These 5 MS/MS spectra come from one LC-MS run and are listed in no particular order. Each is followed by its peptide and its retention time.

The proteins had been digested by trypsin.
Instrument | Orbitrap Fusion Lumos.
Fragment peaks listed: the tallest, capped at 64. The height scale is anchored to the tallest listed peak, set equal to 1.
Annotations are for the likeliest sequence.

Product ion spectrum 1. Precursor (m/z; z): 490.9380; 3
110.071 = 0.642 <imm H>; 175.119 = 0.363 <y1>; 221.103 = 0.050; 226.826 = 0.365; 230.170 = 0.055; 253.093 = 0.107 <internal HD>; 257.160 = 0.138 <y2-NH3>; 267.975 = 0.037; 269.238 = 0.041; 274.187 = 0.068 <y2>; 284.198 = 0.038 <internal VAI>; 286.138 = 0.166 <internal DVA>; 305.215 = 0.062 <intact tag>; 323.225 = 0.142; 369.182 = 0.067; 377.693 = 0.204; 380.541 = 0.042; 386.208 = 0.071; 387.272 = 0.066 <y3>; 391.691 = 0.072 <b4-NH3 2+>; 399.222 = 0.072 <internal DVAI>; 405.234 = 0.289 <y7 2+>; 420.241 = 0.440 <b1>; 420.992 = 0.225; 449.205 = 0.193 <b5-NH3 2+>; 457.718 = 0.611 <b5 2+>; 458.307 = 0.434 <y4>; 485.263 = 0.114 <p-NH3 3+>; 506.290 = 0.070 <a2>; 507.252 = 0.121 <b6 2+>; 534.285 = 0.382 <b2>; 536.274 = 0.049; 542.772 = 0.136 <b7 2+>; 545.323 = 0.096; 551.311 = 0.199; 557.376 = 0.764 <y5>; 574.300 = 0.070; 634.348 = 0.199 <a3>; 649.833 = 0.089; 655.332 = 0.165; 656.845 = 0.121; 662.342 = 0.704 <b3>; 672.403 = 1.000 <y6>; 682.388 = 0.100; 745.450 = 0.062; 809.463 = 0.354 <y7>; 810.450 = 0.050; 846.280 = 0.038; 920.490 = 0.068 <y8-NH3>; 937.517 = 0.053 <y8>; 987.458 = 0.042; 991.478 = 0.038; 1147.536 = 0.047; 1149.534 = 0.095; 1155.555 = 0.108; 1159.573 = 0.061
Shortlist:
1. (tmtpro)-N(deam)NQHDVAIVR (95%)
Elution time: 36.9 minutes

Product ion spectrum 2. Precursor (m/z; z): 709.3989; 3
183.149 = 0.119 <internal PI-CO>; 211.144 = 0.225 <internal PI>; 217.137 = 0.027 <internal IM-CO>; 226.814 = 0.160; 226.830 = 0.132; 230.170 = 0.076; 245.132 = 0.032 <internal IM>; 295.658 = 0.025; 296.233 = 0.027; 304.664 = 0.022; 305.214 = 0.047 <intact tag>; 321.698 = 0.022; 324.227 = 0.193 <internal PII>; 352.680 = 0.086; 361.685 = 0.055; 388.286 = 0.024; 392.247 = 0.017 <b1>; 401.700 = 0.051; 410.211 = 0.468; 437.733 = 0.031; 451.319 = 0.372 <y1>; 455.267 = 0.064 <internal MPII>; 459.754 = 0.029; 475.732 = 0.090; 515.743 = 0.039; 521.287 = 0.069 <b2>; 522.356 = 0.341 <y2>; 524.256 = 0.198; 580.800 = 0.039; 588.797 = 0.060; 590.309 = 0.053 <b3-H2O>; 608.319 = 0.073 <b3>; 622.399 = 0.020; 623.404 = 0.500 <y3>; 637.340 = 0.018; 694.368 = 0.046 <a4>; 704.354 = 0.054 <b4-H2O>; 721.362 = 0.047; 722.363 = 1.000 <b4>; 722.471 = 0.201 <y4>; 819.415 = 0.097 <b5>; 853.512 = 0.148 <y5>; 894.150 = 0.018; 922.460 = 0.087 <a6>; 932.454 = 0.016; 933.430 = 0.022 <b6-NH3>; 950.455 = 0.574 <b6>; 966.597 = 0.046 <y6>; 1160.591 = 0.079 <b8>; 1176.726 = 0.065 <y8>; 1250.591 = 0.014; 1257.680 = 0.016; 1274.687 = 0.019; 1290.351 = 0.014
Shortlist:
1. (tmtpro)-SQ(deam)SNPMPIIMVTAK(tmtpro) (99%)
Elution time: 81.6 minutes

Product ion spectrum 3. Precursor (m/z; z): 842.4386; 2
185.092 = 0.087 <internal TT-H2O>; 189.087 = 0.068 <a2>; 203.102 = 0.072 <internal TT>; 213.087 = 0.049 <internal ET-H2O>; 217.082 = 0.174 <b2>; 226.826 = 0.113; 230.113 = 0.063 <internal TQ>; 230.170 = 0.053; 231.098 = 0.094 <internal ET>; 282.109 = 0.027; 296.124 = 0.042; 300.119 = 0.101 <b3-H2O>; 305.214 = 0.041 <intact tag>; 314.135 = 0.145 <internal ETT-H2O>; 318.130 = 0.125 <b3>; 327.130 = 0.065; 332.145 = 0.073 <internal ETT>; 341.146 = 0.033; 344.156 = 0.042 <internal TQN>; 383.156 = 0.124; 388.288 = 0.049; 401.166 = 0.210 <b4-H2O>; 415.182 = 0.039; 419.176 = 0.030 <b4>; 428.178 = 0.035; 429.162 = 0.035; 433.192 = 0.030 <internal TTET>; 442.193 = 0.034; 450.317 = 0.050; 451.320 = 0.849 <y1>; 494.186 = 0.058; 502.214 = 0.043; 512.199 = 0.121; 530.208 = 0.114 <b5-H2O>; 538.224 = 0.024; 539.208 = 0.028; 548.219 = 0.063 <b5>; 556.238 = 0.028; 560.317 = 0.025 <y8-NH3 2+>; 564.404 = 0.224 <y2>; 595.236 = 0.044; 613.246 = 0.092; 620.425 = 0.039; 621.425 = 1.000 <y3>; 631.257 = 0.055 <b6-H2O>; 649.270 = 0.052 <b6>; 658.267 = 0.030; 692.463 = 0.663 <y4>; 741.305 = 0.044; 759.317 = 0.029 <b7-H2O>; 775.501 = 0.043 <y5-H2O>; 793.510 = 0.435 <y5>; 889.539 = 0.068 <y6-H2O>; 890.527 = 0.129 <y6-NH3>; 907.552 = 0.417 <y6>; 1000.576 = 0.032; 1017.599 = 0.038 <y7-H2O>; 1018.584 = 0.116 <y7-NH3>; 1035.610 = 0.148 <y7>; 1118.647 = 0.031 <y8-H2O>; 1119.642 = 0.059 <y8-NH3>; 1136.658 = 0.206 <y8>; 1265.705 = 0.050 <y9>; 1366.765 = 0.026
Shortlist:
1. SETTETQNTAGLK(tmtpro) (99%)
Elution time: 37.1 minutes

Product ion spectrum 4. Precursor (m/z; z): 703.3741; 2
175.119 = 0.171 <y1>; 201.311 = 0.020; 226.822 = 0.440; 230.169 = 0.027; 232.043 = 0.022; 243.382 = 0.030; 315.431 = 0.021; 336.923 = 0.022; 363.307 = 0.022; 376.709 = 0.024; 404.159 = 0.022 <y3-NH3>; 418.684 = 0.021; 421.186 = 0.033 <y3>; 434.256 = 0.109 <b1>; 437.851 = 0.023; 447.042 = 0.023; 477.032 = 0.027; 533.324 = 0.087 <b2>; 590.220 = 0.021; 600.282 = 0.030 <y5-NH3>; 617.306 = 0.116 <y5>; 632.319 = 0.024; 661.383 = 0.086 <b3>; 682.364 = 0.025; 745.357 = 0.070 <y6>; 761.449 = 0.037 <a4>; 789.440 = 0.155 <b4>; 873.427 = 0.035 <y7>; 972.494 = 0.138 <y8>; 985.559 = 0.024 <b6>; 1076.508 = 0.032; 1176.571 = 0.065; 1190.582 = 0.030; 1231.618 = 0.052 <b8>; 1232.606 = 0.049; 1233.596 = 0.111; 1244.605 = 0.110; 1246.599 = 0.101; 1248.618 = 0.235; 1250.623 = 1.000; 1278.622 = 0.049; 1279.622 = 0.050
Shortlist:
1. (tmtpro)-Q(deam)VQQPVMDR (99%)
Elution time: 41.3 minutes

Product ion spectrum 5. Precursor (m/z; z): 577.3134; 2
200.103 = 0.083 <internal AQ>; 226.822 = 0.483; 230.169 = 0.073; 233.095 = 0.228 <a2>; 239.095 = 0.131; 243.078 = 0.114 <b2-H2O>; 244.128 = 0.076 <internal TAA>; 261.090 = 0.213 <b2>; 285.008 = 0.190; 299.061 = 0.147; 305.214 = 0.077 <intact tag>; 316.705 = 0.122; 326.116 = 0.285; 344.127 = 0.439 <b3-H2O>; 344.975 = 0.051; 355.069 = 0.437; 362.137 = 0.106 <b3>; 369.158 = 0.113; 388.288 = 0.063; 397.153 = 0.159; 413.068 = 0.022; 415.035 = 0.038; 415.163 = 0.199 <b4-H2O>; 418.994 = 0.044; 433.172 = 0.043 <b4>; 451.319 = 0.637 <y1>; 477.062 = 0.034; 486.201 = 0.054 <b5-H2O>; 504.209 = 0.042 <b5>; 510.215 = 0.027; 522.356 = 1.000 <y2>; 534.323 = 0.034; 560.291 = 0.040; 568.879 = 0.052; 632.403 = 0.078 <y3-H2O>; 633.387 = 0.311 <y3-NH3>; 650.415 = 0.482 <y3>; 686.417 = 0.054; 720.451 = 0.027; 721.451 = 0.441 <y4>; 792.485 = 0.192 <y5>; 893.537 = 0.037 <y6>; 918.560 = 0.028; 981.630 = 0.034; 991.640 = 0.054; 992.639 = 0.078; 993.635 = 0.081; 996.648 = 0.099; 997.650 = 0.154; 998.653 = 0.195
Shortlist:
1. EMTAAQAK(tmtpro) (99%)
Elution time: 30.8 minutes